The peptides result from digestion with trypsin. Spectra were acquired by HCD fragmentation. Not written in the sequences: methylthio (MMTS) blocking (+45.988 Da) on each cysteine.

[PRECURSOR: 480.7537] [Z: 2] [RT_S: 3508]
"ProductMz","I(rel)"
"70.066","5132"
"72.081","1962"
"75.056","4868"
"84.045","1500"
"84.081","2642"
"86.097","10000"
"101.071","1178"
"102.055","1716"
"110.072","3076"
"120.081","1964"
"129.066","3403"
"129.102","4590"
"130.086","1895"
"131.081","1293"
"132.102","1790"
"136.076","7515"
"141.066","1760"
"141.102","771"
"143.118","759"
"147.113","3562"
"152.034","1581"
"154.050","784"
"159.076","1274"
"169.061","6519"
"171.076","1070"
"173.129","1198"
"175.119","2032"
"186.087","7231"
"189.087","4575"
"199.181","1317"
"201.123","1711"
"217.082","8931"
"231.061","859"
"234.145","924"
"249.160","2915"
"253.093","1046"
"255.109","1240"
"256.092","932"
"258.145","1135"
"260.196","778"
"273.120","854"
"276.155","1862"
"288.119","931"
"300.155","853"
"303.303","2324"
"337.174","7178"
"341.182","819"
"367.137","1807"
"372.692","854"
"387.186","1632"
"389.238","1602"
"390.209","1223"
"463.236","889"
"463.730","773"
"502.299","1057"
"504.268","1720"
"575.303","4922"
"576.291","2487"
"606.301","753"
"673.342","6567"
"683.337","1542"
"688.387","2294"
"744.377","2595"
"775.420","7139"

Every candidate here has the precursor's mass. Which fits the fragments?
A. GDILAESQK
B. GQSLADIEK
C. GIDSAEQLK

B
The b and y ions that match come to 1 for A, 9 for B and 2 for C.

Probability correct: 0.99
Peak assignments: {"86.10": "imm L/I", "186.09": "b2", "775.42": "y7", "169.06": "b2-NH3", "575.30": "y5", "129.10": "y1-H2O", "147.11": "y1", "84.08": "imm K-NH3", "688.39": "y6", "130.09": "y1-NH3", "276.16": "y2", "504.27": "y4", "102.06": "imm E", "387.19": "int SLAD", "389.24": "y3", "84.05": "imm E-H2O", "255.11": "b3-H2O", "101.07": "imm Q", "258.15": "y2-H2O", "256.09": "b3-NH3", "273.12": "b3", "300.16": "int LAD"}